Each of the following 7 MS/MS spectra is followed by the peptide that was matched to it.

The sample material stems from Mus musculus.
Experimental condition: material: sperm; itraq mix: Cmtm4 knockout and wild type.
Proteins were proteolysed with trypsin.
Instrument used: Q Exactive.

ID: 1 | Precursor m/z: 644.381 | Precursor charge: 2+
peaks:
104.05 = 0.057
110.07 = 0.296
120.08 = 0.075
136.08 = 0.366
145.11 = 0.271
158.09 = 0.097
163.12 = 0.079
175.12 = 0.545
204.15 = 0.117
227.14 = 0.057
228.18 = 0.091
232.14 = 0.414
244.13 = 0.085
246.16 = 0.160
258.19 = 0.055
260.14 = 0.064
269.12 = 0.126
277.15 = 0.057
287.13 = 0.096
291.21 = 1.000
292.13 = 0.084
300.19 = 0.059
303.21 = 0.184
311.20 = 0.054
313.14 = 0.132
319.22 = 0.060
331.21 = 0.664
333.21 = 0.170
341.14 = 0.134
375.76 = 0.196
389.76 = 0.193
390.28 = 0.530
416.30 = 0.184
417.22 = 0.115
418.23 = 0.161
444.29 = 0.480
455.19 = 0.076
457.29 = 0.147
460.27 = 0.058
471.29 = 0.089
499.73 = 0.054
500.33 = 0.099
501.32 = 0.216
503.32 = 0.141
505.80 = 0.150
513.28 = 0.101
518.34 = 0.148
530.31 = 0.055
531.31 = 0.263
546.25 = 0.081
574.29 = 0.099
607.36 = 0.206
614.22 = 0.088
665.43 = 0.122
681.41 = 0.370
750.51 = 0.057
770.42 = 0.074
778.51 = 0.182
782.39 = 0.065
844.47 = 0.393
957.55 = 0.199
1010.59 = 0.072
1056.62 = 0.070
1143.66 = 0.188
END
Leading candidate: [+144.1021]-SVIYYQVK[+144.1021]
Estimated probability: 99%
Runners-up: none in contention
Identified fragments: 291.21 -> y1, 390.28 -> y2, 518.34 -> y3, 681.41 -> y4, 844.47 -> y5, 957.55 -> y6, 1056.62 -> y7, 232.14 -> b1, 331.21 -> b2, 444.29 -> b3, 607.36 -> b4, 770.42 -> b5, 500.33 -> y3-H2O, 501.32 -> y3-NH3, 204.15 -> a1, 303.21 -> a2, 416.30 -> a3, 277.15 -> internal-IY, 292.13 -> internal-YQ, 455.19 -> internal-YYQ, 136.08 -> immonium Y, 145.11 -> intact tag

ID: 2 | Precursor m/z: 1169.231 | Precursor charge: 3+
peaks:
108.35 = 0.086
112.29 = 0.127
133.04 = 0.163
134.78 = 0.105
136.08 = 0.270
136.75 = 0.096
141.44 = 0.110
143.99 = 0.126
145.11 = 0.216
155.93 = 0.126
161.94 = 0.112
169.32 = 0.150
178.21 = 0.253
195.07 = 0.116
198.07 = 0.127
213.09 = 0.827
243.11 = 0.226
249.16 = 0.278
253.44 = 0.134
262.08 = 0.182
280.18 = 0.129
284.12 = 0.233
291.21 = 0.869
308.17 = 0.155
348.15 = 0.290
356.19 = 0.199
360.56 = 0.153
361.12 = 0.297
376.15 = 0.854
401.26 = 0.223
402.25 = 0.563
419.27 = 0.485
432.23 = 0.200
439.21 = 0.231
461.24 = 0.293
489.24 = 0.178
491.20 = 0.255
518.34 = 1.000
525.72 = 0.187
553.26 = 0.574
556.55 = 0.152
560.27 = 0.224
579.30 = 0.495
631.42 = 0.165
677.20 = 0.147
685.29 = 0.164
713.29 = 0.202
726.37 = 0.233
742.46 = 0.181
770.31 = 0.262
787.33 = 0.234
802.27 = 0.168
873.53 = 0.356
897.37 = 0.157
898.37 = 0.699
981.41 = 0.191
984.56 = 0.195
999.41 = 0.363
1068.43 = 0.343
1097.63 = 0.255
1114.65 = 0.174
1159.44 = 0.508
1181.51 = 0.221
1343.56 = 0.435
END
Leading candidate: [+144.1021]-YMNC[+57.0215]GQTC[+57.0215]IAPDYILC[+57.0215]EASLQNQIVQK[+144.1021]
Estimated probability: 99%
Runners-up: none in contention
Identified fragments: 291.21 -> y1, 419.27 -> y2, 518.34 -> y3, 631.42 -> y4, 873.53 -> y6, 308.17 -> b1, 439.21 -> b2, 553.26 -> b3, 713.29 -> b4, 770.31 -> b5, 898.37 -> b6, 999.41 -> b7, 1159.44 -> b8, 1343.56 -> b10, 401.26 -> y2-H2O, 402.25 -> y2-NH3, 742.46 -> y5-NH3, 984.56 -> y7-NH3, 280.18 -> a1, 685.29 -> a4, 213.09 -> internal-PD, 243.11 -> internal-QN, 262.08 -> internal-TC[+57.0215], 284.12 -> internal-APD, 356.19 -> internal-LQN, 361.12 -> internal-C[+57.0215]EA, 376.15 -> internal-PDY, 489.24 -> internal-PDYI, 133.04 -> immonium C(cam), 136.08 -> immonium Y

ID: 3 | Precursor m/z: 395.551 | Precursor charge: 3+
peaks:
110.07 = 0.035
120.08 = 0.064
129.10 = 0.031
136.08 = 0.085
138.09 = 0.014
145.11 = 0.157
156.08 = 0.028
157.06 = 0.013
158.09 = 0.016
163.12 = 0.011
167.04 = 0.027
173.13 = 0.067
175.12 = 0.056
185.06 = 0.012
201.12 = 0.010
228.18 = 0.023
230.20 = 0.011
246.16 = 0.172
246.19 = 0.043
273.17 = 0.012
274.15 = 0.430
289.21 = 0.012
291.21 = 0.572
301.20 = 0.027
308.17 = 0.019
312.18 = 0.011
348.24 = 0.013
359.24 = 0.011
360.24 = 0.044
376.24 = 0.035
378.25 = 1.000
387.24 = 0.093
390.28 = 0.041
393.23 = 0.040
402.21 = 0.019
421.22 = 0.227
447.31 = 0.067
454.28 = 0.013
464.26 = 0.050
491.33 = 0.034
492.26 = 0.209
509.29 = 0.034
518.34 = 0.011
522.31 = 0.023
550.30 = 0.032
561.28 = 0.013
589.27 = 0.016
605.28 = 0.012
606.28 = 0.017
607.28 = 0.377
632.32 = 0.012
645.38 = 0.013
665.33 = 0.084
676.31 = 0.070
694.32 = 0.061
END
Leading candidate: [+144.1021]-EFADSISK[+144.1021]
Estimated probability: 99%
Runners-up: none in contention
Identified fragments: 291.21 -> y1, 378.25 -> y2, 491.33 -> y3, 274.15 -> b1, 421.22 -> b2, 492.26 -> b3, 607.28 -> b4, 694.32 -> b5, 360.24 -> y2-H2O, 589.27 -> b4-H2O, 676.31 -> b5-H2O, 246.16 -> a1, 393.23 -> a2, 464.26 -> a3, 173.13 -> internal-SI-CO, 201.12 -> internal-SI, 120.08 -> immonium F, 145.11 -> intact tag

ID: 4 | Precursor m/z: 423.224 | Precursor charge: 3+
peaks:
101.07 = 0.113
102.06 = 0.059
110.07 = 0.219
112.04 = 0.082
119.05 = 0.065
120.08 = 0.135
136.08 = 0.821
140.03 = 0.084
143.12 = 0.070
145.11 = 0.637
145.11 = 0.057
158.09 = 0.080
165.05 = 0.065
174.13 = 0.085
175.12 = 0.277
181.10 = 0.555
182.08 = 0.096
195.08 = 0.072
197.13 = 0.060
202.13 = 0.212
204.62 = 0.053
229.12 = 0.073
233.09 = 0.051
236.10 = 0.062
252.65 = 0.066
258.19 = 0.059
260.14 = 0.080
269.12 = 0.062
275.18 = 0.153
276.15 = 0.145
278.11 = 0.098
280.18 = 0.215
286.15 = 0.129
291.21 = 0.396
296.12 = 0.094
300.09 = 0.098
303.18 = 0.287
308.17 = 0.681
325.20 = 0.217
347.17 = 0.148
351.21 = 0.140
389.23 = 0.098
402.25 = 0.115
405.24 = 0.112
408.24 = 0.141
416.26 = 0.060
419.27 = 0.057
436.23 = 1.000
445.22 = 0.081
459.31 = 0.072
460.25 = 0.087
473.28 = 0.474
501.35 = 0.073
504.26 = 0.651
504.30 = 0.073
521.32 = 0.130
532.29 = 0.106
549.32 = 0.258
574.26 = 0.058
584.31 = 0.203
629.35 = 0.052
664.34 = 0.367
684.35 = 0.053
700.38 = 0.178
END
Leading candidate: [+144.1021]-MLDYQGLQR
Estimated probability: 99%
Runners-up: none in contention
Identified fragments: 175.12 -> y1, 303.18 -> y2, 416.26 -> y3, 473.28 -> y4, 276.15 -> b1, 389.23 -> b2, 504.26 -> b3, 158.09 -> y1-NH3, 286.15 -> y2-NH3, 584.31 -> y5-NH3, 101.07 -> immonium Q, 136.08 -> immonium Y, 145.11 -> intact tag

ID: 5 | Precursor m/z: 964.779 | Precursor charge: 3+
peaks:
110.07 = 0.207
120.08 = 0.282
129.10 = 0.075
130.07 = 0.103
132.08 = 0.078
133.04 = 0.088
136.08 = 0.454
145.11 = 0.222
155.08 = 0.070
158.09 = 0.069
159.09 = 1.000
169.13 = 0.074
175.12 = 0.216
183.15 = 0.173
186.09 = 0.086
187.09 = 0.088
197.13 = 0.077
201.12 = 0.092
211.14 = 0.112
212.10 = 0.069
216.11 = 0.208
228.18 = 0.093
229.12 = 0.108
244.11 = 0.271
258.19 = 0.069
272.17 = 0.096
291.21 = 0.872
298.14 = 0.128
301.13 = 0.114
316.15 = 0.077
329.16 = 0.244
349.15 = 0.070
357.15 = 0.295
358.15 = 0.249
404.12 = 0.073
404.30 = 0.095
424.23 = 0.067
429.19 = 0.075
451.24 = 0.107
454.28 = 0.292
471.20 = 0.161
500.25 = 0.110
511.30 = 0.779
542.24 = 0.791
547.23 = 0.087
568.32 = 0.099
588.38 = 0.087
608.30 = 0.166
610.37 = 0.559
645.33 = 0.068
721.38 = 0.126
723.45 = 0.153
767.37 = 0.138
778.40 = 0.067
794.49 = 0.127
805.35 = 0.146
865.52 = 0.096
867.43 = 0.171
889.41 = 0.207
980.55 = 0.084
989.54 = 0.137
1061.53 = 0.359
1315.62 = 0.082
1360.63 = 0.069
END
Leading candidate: [+42.0106]-AGWNAYIDSLM[+15.9949]ADGTC[+57.0215]QDAAIVGYK[+144.1021]
Estimated probability: 90%
Runners-up: none in contention
Identified fragments: 291.21 -> y1, 454.28 -> y2, 511.30 -> y3, 610.37 -> y4, 723.45 -> y5, 794.49 -> y6, 865.52 -> y7, 980.55 -> y8, 357.15 -> b3, 471.20 -> b4, 542.24 -> b5, 329.16 -> a3, 158.09 -> internal-NA-CO, 186.09 -> internal-NA, 201.12 -> internal-SL, 216.11 -> internal-GW-CO, 229.12 -> internal-ID, 244.11 -> internal-GW, 298.14 -> internal-IDS-H2O, 301.13 -> internal-WN, 316.15 -> internal-IDS, 349.15 -> internal-NAY, 358.15 -> internal-GWN, 404.12 -> internal-C[+57.0215]QD, 429.19 -> internal-GWNA, 133.04 -> immonium C(cam), 136.08 -> immonium Y, 159.09 -> immonium W, 145.11 -> intact tag

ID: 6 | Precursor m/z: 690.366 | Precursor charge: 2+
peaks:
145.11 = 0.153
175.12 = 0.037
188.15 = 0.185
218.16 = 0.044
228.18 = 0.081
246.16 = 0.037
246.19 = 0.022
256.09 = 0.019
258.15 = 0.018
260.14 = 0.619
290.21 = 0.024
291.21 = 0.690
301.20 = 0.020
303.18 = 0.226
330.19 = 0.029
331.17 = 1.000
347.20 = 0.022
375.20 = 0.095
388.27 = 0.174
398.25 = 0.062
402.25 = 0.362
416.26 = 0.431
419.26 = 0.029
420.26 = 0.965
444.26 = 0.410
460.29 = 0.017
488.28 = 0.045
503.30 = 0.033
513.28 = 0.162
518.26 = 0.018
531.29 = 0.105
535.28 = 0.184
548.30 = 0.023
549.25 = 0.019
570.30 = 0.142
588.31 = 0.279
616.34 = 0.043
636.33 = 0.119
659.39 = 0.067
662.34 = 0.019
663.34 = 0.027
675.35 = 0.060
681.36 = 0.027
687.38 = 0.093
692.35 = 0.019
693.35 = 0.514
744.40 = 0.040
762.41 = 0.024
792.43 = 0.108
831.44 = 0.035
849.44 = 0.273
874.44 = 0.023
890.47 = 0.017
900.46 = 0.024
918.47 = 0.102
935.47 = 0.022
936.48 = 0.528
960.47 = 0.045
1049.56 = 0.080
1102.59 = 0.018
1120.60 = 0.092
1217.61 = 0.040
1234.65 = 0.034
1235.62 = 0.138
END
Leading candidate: [+144.1021]-DAISGVGTDEK[+144.1021]
Estimated probability: 99%
Runners-up: none in contention
Identified fragments: 291.21 -> y1, 420.26 -> y2, 535.28 -> y3, 636.33 -> y4, 693.35 -> y5, 792.43 -> y6, 849.44 -> y7, 936.48 -> y8, 1049.56 -> y9, 1120.60 -> y10, 260.14 -> b1, 331.17 -> b2, 444.26 -> b3, 531.29 -> b4, 588.31 -> b5, 687.38 -> b6, 744.40 -> b7, 960.47 -> b9, 402.25 -> y2-H2O, 518.26 -> y3-NH3, 675.35 -> y5-H2O, 831.44 -> y7-H2O, 918.47 -> y8-H2O, 1102.59 -> y10-H2O, 513.28 -> b4-H2O, 570.30 -> b5-H2O, 303.18 -> a2, 416.26 -> a3, 503.30 -> a4, 659.39 -> a6, 681.36 -> parent-H2O++, 258.15 -> internal-ISG, 145.11 -> intact tag

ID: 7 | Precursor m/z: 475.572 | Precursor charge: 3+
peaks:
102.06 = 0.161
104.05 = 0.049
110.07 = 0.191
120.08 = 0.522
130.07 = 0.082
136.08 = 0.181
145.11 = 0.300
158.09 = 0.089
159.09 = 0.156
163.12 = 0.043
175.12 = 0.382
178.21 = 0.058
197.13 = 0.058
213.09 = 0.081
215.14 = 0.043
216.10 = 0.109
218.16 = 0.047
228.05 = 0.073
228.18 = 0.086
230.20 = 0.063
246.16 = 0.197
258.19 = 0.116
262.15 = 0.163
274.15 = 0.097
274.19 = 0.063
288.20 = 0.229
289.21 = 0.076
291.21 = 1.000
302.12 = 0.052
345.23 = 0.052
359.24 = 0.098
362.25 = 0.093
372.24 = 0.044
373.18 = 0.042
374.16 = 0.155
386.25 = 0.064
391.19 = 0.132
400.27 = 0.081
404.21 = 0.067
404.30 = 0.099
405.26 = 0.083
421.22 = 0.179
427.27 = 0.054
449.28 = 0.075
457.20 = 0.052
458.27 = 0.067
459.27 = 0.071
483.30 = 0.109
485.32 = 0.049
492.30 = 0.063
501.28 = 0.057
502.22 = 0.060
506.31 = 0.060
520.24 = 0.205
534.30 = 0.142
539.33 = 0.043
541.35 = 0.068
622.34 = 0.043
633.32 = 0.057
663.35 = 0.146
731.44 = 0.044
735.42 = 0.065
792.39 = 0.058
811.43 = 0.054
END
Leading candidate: [+144.1021]-EFLEELEESR
Estimated probability: 99%
Runners-up: none in contention
Identified fragments: 175.12 -> y1, 262.15 -> y2, 391.19 -> y3, 520.24 -> y4, 633.32 -> y5, 274.15 -> b1, 421.22 -> b2, 534.30 -> b3, 663.35 -> b4, 792.39 -> b5, 158.09 -> y1-NH3, 373.18 -> y3-H2O, 502.22 -> y4-H2O, 246.16 -> a1, 506.31 -> a3, 102.06 -> immonium E, 120.08 -> immonium F, 145.11 -> intact tag